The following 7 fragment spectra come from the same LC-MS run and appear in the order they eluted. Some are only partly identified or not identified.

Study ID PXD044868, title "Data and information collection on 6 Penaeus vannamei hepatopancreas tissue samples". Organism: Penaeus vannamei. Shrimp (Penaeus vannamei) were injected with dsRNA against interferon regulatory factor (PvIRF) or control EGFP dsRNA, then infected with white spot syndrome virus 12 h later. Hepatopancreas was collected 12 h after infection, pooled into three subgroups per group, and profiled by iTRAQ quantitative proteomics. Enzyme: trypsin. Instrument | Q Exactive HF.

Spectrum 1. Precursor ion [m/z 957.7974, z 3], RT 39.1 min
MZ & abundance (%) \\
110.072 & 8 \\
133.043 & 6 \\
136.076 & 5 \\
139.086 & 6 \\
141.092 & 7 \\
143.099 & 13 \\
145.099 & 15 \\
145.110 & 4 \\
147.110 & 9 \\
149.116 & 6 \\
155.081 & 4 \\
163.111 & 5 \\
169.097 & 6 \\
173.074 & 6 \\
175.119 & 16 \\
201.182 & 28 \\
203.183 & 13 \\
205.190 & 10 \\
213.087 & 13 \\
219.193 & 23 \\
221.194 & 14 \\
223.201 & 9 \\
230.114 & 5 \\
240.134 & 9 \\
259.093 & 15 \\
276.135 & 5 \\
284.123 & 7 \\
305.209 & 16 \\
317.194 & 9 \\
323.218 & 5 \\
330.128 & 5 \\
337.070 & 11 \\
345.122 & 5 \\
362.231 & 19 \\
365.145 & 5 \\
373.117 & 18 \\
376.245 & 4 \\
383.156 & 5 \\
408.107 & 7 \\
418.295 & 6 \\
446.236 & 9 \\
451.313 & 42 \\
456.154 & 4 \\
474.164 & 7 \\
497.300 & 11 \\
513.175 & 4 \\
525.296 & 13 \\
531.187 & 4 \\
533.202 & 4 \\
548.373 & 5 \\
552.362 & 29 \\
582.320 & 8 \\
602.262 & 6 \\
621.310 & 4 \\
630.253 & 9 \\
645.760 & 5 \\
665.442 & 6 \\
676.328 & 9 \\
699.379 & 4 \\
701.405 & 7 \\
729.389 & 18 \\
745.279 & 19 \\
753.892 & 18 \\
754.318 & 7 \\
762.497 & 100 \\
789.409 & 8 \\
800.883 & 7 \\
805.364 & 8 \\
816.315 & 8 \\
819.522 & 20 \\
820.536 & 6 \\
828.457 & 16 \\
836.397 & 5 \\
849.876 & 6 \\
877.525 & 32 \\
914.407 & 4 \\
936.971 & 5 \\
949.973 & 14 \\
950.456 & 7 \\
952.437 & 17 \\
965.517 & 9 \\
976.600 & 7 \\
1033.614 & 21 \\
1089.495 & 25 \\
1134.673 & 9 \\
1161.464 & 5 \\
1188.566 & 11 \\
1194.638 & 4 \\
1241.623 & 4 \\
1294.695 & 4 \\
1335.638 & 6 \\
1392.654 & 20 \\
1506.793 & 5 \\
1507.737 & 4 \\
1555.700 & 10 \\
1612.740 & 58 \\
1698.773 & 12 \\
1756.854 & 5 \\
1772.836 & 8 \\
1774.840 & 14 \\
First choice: (itraq8)-TYDN(deam)DC(cam)SFQAAVC(cam)TNPGLTK(itraq8)
P(correct): 80%
Competing matches: something else (20%)
Peaks accounted for: 133.04 = immonium C(cam), 136.08 = immonium Y, 305.21 = cleaved tag, 451.31 = y1, 552.36 = y2, 665.44 = y3, 819.52 = y5, 914.41 = b5, 1161.46 = b7, 1194.64 = y8

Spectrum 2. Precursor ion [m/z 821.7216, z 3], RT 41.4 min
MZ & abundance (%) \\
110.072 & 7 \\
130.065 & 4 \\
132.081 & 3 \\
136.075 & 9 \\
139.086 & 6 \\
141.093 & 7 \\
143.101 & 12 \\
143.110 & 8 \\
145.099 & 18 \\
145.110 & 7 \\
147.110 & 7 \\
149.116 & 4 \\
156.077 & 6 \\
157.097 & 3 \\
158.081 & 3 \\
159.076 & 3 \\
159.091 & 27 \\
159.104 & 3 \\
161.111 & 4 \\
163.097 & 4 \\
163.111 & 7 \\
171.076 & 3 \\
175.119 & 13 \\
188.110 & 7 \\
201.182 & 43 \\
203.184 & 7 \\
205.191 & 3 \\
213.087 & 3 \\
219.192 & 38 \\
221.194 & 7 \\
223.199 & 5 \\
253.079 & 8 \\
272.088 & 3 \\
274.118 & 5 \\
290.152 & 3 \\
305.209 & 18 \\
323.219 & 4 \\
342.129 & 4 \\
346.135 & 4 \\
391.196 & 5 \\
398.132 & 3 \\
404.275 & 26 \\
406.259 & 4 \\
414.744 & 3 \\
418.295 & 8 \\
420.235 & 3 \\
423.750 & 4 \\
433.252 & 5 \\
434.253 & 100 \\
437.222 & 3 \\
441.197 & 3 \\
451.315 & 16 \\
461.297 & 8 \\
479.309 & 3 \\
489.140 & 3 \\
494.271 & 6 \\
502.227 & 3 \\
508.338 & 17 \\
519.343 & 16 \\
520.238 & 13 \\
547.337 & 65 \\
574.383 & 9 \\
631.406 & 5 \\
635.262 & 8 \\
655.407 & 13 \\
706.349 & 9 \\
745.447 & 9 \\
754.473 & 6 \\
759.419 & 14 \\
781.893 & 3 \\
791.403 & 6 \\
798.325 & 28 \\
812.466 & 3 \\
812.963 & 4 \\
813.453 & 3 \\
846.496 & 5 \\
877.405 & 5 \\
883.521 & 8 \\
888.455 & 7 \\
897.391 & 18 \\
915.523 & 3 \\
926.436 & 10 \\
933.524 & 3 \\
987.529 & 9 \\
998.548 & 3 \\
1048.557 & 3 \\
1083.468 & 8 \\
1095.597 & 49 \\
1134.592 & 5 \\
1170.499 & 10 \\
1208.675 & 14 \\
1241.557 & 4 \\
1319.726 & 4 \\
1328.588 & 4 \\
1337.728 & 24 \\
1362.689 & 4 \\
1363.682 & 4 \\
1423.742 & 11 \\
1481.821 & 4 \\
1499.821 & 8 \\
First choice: (itraq8)-VGLGNTSN(deam)SSASWVYDESER
P(correct): 85%
Competing matches: something else (15%)
Modifications: an iTRAQ 8-plex tag on the N-terminus and deamidation on N8
Precursor mass error: -3.0 ppm
Backbone bonds with an ion: 18 of 19
Peaks accounted for: 136.08 = immonium Y, 159.09 = immonium W, 175.12 = y1, 305.21 = cleaved tag, 391.20 = y3, 404.28 = b1, 461.30 = b2, 502.23 = y4-H2O, 520.24 = y4, 574.38 = b3, 631.41 = b4, 635.26 = y5, 745.45 = b5, 798.33 = y6, 846.50 = b6, 897.39 = y7, 915.52 = b7-H2O, 933.52 = b7, 1048.56 = b8, 1083.47 = y8, 1170.50 = y9, 1241.56 = y10, 1328.59 = y11, 1362.69 = b12-H2O, 1363.68 = b12-NH3

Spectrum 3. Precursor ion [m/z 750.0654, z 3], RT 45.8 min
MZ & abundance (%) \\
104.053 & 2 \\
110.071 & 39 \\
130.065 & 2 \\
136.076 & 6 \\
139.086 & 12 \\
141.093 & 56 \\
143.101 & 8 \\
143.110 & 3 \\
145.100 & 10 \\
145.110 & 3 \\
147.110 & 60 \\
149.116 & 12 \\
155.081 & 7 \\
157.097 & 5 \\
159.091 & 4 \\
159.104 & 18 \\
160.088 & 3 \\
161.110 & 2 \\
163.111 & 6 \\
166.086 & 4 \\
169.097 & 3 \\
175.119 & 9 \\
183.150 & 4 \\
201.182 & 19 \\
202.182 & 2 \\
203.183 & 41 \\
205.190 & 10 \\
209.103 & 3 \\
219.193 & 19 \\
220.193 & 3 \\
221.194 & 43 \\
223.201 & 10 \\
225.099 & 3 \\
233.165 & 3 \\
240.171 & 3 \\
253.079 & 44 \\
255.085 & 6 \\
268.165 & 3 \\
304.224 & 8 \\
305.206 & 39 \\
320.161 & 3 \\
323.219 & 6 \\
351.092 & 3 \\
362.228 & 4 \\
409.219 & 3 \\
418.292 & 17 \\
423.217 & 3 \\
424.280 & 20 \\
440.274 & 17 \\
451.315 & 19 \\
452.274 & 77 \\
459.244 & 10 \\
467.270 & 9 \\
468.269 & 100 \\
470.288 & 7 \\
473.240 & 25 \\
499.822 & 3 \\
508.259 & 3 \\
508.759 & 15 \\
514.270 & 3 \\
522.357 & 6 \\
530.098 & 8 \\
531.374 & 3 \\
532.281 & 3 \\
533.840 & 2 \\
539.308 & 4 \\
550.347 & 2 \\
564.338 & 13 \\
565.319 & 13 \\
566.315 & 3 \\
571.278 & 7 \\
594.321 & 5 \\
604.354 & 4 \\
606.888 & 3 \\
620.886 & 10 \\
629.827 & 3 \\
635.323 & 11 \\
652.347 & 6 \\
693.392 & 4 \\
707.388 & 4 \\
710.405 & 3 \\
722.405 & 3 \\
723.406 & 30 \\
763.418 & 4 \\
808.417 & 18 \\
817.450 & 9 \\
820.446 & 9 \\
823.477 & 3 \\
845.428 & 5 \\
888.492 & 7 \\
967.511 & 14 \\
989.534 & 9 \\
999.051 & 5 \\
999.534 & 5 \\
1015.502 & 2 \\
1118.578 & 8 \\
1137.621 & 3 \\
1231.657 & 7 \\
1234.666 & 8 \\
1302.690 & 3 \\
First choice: (itraq8)-TGMVDHALETAGGNIISTR via the M+1 peak
P(correct): 85%
Competing matches: something else (15%)
Modifications: an iTRAQ 8-plex tag on the N-terminus
Backbone bonds with an ion: 10 of 18
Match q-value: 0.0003
Source protein: SUN domain-containing protein (C7M84_017994, A0A3R7PZ44)
Peaks accounted for: 104.05 = immonium M, 110.07 = immonium H, 175.12 = y1, 473.24 = b6²⁺, 508.76 = b7²⁺, 594.32 = b3, 629.83 = b9²⁺, 693.39 = b4, 808.42 = b5, 817.45 = y8, 888.49 = y9, 989.53 = y10, 1118.58 = y11, 1231.66 = y12, 1302.69 = y13

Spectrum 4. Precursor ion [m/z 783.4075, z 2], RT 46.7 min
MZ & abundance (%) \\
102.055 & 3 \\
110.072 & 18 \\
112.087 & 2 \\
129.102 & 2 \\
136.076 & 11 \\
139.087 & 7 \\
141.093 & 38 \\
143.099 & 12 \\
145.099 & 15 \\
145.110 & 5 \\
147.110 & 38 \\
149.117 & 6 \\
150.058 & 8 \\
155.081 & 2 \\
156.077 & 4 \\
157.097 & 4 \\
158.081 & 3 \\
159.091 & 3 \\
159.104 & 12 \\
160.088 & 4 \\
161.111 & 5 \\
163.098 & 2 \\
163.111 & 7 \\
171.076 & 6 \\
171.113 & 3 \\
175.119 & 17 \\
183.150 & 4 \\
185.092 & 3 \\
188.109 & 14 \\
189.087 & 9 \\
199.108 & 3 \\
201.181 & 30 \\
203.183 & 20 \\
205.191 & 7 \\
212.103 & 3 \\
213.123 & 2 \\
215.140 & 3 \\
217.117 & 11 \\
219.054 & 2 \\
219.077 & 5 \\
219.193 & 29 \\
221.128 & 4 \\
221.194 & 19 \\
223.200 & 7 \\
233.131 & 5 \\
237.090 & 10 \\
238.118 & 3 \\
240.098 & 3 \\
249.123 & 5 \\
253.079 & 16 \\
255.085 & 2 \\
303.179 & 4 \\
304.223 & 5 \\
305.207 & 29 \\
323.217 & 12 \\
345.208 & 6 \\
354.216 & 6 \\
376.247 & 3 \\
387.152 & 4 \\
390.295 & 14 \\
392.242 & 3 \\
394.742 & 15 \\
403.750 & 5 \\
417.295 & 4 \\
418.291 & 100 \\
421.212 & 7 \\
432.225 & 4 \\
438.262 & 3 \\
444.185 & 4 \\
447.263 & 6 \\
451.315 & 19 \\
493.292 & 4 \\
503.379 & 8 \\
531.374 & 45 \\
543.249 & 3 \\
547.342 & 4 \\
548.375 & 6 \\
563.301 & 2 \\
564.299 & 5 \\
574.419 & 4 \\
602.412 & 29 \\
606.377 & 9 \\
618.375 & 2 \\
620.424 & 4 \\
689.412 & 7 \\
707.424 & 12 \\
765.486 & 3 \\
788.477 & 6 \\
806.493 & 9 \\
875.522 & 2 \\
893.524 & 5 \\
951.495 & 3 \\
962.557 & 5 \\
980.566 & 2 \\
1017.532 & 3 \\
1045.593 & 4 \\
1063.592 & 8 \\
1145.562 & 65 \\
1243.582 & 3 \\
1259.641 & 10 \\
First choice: (itraq8)-STITVSSTFTSM
P(correct): 90%
Modifications: an iTRAQ 8-plex tag on the N-terminus
Precursor mass error: +2.8 ppm
Backbone bonds with an ion: 9 of 11
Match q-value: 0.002
Source protein: Fibronectin type-III domain-containing protein (C7M84_009145, A0A3R7PHX2)
Peptide ends: one end was not made by the enzyme
Peaks accounted for: 150.06 = y1, 219.08 = y2-H2O, 237.09 = y2, 392.24 = b1, 493.29 = b2, 606.38 = b3, 689.41 = b4-H2O, 707.42 = b4, 788.48 = b5-H2O, 806.49 = b5, 875.52 = b6-H2O, 893.52 = b6, 980.57 = b7, 1063.59 = b8-H2O

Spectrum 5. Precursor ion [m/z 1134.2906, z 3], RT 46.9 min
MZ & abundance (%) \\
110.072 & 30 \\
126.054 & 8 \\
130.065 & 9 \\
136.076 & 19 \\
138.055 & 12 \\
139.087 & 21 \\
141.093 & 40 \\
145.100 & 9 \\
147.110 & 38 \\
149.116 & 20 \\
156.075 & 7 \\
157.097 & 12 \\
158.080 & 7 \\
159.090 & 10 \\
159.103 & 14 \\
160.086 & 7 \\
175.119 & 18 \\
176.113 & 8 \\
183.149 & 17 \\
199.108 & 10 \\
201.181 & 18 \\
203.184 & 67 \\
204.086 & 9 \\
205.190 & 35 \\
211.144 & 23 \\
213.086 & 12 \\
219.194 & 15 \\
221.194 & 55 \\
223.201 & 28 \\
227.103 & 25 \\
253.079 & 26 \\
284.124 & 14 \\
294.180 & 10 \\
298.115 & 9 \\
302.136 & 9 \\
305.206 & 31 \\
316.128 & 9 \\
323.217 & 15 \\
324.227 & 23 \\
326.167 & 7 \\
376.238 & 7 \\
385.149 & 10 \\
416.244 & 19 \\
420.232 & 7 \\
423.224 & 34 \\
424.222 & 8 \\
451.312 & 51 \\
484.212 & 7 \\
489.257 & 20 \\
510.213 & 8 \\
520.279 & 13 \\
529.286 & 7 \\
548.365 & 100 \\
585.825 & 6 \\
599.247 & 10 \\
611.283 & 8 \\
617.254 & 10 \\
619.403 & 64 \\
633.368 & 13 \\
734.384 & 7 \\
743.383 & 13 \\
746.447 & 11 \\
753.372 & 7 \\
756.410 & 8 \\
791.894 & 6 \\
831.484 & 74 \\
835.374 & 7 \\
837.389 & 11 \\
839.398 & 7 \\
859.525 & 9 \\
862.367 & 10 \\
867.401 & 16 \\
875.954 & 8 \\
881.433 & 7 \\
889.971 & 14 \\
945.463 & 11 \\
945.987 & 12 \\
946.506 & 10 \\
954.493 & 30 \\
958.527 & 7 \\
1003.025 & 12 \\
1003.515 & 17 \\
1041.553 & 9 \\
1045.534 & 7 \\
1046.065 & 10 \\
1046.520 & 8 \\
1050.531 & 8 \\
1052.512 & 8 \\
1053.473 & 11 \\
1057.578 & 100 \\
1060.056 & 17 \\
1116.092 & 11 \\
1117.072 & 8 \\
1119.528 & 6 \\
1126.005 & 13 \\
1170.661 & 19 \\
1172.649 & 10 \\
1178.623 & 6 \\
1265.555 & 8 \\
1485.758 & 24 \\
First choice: EWSVDIHGEK(itraq8)PPVEPIILPEPDAPK(itraq8)
P(correct): 99%
Modifications: an iTRAQ 8-plex tag on K10 and an iTRAQ 8-plex tag on K25
Precursor mass error: -1.2 ppm
Backbone bonds with an ion: 14 of 24
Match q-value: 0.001
Source protein: Sphingomyelin phosphodiesterase (C7M84_010763, A0A423T323)
Peaks accounted for: 110.07 = immonium H, 159.09 = immonium W, 183.15 = int(PI-CO), 199.11 = int(EP-CO), 211.14 = int(PI), 213.09 = int(PD), 227.10 = int(EP), 284.12 = int(PDA), 294.18 = int(PPV), 298.12 = b2-H2O, 302.14 = int(SVD), 316.13 = b2, 324.23 = int(PII), 326.17 = int(PVE), 385.15 = b3-H2O, 416.24 = y5²⁺, 423.22 = int(PPVE), 451.31 = y1, 484.21 = b4-H2O, 510.21 = int(PEPDA), 529.29 = y7²⁺, 548.37 = y2, 599.25 = b5-H2O, 617.25 = b5, 619.40 = y3, 633.37 = y9-H2O²⁺, 734.38 = b10-H2O²⁺, 743.38 = b10²⁺, 831.48 = y5, 839.40 = a7, 867.40 = b7, 889.97 = b13²⁺, 945.99 = b14-NH3²⁺, 954.49 = b14²⁺, 1003.03 = b15²⁺, 1053.47 = b9, 1057.58 = y7, 1116.09 = b17²⁺, 1170.66 = y8, 1172.65 = b18²⁺, 1485.76 = b10

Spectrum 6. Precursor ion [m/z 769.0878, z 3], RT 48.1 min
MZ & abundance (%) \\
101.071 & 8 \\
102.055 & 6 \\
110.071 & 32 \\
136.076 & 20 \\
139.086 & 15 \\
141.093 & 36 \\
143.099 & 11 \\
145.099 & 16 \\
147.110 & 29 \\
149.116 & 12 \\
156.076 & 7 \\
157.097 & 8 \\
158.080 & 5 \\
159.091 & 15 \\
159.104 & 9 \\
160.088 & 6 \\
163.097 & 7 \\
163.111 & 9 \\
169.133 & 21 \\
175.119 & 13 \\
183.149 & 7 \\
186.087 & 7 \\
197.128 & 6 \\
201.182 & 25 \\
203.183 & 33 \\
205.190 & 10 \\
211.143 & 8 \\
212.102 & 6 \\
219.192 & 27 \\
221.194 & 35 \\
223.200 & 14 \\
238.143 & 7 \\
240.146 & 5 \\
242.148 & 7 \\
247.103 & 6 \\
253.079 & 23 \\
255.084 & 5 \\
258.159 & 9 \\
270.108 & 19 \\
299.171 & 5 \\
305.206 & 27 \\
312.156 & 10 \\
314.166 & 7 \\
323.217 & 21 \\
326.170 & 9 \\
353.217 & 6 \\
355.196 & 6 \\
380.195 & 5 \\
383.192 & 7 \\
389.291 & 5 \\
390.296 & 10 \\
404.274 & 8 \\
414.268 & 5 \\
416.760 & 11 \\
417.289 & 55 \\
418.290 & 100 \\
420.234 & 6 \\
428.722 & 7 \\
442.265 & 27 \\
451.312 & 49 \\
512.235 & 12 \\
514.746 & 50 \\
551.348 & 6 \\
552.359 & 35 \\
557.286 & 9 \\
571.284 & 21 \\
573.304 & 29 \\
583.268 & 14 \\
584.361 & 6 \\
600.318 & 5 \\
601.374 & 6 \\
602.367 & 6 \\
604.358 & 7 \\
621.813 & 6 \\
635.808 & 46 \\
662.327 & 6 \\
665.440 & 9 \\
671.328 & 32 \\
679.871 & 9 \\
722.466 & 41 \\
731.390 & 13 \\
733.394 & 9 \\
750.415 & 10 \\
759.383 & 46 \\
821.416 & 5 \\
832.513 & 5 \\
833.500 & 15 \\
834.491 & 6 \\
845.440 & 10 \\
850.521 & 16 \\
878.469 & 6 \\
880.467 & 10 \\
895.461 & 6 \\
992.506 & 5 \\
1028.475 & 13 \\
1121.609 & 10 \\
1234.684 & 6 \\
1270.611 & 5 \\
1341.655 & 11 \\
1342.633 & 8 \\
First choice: (itraq8)-HMWPGDLEAIQGLTK(itraq8) via the M+1 peak
P(correct): 99%
Modifications: an iTRAQ 8-plex tag on the N-terminus and an iTRAQ 8-plex tag on K15
Backbone bonds with an ion: 13 of 14
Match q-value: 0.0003
Peaks accounted for: 101.07 = immonium Q, 102.06 = immonium E, 110.07 = immonium H, 159.09 = immonium W, 270.11 = int(PGD), 299.17 = int(IQG), 314.17 = int(LEA), 353.22 = y4-NH3²⁺, 380.20 = b3²⁺, 414.27 = a1, 416.76 = y5-H2O²⁺, 428.72 = b4²⁺, 442.27 = b1, 451.31 = y1, 514.75 = b6²⁺, 552.36 = y2, 571.28 = b7²⁺, 573.30 = b2, 583.27 = int(PGDLEA), 635.81 = b8²⁺, 662.33 = b9-H2O²⁺, 665.44 = y3, 671.33 = b9²⁺, 722.47 = y4, 731.39 = a3, 759.38 = b3, 832.51 = y5-H2O, 833.50 = y5-NH3, 850.52 = y5, 895.46 = b5-H2O, 1028.48 = b6, 1270.61 = b8, 1341.66 = b9

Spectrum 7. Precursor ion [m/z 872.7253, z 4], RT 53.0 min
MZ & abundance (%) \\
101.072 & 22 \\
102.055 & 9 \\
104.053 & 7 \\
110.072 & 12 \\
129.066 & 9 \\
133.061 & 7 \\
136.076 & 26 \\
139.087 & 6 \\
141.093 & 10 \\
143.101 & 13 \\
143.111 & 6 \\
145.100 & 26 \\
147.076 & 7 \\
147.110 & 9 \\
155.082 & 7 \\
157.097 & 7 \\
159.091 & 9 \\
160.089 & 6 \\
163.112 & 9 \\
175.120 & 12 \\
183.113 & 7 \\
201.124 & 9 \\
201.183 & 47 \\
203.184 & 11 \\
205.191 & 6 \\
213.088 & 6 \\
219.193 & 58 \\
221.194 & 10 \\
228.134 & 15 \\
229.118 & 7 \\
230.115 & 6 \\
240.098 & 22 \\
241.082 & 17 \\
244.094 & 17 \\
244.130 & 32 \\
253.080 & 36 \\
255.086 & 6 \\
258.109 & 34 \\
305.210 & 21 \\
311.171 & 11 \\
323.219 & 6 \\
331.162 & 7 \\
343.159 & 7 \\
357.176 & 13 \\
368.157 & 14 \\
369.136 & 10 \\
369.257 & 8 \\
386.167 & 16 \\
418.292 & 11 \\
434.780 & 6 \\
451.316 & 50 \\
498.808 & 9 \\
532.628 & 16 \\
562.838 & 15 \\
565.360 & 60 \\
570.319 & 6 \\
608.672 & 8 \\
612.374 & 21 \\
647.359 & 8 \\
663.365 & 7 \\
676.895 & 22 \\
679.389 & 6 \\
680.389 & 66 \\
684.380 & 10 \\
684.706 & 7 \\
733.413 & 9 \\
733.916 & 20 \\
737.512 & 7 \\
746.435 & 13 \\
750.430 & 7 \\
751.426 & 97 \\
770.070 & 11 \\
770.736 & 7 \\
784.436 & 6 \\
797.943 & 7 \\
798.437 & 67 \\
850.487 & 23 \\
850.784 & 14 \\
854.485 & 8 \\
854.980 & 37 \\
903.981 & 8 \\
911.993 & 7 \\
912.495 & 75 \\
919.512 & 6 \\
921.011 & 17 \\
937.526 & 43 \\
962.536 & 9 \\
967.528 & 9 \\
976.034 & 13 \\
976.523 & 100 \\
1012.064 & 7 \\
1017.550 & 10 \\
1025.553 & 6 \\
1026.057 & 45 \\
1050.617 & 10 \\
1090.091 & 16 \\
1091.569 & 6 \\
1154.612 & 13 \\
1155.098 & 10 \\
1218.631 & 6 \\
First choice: (itraq8)-K(itraq8)MQQVENELDQVQEQLSVAN(deam)NK(itraq8) via the M+2 peak
P(correct): 90%
Modifications: an iTRAQ 8-plex tag on the N-terminus, an iTRAQ 8-plex tag on K1, deamidation on N20 and an iTRAQ 8-plex tag on K22
Backbone bonds with an ion: 21 of 21
Source protein: Slow tropomyosin isoform (C7M84_017086, A0A423SL41)
Peaks accounted for: 101.07 = immonium Q, 102.06 = immonium E, 104.05 = immonium M, 183.11 = int(LS-H2O), 201.12 = int(LS), 228.13 = int(QV), 229.12 = int(VE), 230.12 = int(QE-CO), 240.10 = int(QE-H2O), 244.09 = int(EN), 258.11 = int(QE), 305.21 = cleaved tag, 343.16 = int(VEN), 357.18 = int(QVE), 368.16 = int(QEQ-H2O), 369.26 = b1²⁺, 386.17 = int(QEQ), 434.78 = b2²⁺, 451.32 = y1, 498.81 = b3²⁺, 562.84 = b4²⁺, 565.36 = y2, 612.37 = b5²⁺, 663.37 = y3-NH3, 676.90 = b6²⁺, 680.39 = y3, 733.41 = y4-H2O, 733.92 = b7²⁺, 737.51 = b1, 751.43 = y4, 798.44 = b8²⁺, 850.49 = y5, 854.98 = b9²⁺, 903.98 = b10-NH3²⁺, 912.50 = b10²⁺, 919.51 = y6-H2O, 937.53 = y6, 967.53 = b11-H2O²⁺, 976.52 = b11²⁺, 1017.55 = b12-NH3²⁺, 1026.06 = b12²⁺, 1050.62 = y7, 1090.09 = b13²⁺, 1154.61 = b14²⁺, 1218.63 = b15²⁺